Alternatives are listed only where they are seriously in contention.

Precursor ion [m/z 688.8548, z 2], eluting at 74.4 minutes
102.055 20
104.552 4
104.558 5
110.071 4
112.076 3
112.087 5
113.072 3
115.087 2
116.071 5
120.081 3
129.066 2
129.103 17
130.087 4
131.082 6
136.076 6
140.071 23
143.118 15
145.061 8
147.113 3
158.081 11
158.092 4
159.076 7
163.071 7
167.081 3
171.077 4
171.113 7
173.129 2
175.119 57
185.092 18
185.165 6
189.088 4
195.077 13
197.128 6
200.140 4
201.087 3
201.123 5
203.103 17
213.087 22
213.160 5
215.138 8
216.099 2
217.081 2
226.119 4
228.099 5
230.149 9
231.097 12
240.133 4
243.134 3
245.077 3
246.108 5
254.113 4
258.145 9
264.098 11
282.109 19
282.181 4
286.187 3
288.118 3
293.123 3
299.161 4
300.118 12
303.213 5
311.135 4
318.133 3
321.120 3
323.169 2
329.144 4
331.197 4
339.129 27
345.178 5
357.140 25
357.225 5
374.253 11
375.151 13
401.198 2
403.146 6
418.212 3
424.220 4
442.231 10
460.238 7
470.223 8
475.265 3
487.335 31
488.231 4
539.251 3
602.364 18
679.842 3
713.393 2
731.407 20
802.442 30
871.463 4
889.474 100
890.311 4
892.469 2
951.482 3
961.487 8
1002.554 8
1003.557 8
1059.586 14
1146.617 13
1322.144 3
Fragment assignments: y1 175.119; y2 303.213; y3 374.253; y4 487.335; y5 602.364; y6 731.407; y7 802.442; y8 889.474; y9 1002.554; y10 1059.586; y11 1146.617; b2 231.097; b3 318.133; b4 375.151; b5 488.231; y1-NH3 158.092; y2-NH3 286.187; y3-NH3 357.225; y6-H2O 713.393; y8-H2O 871.463; b2-H2O 213.087; b3-H2O 300.118; b4-H2O 357.140; b5-H2O 470.223; a1 102.055; a2 203.103; a5 460.238; p-H2O^2 679.842; int SA-CO 131.082; int GI-CO 143.118; int SG 145.061; int SA 159.076; int TS-H2O 171.077; int GI 171.113; int IS-CO 173.129; int TS 189.088; int AK 200.140; int AE 201.087; int IS 201.123; int ED-CO 217.081; int TSG-H2O 228.099; int SGI-H2O 240.133; int ED 245.077; int TSG 246.108; int SGI 258.145; int SAE 288.118; int SGIS 345.178; int SAED 403.146; immonium R-NH3 112.087; y9 isotope 1003.557
Call: ETSGISAEDIAKR
Estimated confidence: 99%
Alternatives: none
Elemental formula: C56H97N17O23
Theoretical neutral mass: 1375.6943 Da
Mass error: +0.5 ppm
Backbone bonds with an ion: 11 of 12
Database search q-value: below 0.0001

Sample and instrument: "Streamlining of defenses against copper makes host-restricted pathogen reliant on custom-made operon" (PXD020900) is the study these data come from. Species sampled: Bordetella bronchiseptica. Enzyme: trypsin. The spectra were recorded on Q Exactive.